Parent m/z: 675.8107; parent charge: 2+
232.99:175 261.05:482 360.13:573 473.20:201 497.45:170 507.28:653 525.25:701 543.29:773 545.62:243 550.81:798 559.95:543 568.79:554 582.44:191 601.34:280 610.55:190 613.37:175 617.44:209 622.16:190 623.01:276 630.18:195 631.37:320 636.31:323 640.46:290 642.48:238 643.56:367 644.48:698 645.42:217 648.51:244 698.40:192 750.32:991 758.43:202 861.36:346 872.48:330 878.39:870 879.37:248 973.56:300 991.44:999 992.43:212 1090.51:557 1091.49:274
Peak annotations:
* 507.28 = y(5)
* 636.31 = y(6)
* 750.32 = y(7)
* 878.39 = y(8)
* 991.44 = y(9)
* 1090.51 = y(10)
* 545.62 = y(10)(2+)
* 610.55 = y(11)(2+)
* 261.05 = b(2)
* 360.13 = b(3)
* 473.20 = b(4)
* 601.34 = b(5)
* 698.40 = b(6)-NH3
* 232.99 = a(2)
* 879.37 = y(8)+i
* 992.43 = y(9)+i
* 1091.49 = y(10)+i
Assignment: MEVLQNETGDSK
Match confidence: firm, 99%
Alternative assignments: nothing close
Modifications: none
Monoisotopic mass: 1349.6133 Da
Matched intensity: 47%
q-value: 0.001
Precursor neutral mass: 1349.607 Da
Residues the ladder does not order: T8-K12

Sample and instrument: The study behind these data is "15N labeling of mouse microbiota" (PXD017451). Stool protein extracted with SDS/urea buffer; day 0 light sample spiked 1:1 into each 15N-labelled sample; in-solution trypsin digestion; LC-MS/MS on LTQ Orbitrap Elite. Conditions of this sample: organism: Mus musculus gut microbiota; material: stool; treatment: 15N-labelled diet; mixture: labelled sample plus unlabelled day 0 reference. The digest was prepared with trypsin. The peptide ions were fragmented by CID; the mass spectrometer was LTQ Orbitrap Elite. The fragment scans are low resolution (about ±0.5 m/z).